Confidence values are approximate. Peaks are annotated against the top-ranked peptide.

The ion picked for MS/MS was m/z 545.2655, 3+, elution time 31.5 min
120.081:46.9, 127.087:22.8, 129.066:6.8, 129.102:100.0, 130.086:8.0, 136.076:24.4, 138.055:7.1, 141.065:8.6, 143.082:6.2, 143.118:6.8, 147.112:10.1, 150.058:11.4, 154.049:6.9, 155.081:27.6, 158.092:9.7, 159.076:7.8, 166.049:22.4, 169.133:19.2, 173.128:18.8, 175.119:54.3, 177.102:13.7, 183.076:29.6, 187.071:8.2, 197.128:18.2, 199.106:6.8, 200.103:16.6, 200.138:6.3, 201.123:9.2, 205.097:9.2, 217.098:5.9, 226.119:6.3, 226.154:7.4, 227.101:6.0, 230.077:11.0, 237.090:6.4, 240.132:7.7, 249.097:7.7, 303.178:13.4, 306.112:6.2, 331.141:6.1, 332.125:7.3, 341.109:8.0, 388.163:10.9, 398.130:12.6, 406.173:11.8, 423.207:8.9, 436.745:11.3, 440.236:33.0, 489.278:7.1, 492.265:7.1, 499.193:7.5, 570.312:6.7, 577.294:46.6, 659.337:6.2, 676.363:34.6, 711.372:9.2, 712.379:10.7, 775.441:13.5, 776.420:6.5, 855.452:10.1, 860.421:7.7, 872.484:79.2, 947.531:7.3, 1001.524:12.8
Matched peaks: y1 +R at 175.119, y2 +Q at 303.178, y3 +H at 440.236, y4 +H at 577.294, y5 +V at 676.363, y7 +PV at 872.484, y7^2 at 436.745, y8 +E at 1001.524, b2 +AQ at 200.103, y1-17 at 158.092, y3-17 at 423.207, y5-17 at 659.337, y7-17 at 855.452, y8-18^2 at 492.265, b2-17 at 183.076, internal-PV-28 at 169.133, internal-GF-28 at 177.102, internal-PV at 197.128, internal-EP-28 at 199.106, internal-GF at 205.097, internal-EP at 227.101, internal-GGD at 230.077, internal-PVVHH at 570.312, imm. F at 120.081
Sequences that fit:
#1 AQGGDGFEPVVHHQR 99%
Modifications: none
Formula: C70H104N24O22
Theoretical neutral mass: 1632.7757 Da
Matched intensity: 51%
Bond coverage: 8 of 14
Observed mass: 1632.775 Da
Stretches of unproven order: A1-Q2, G3-F7, P9-V10

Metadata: Experimental condition: material: conidial surface peptides (trypsin shaving); medium: potato dextrose agar. Protease for the digest: trypsin. The measurements were made on Q Exactive HF.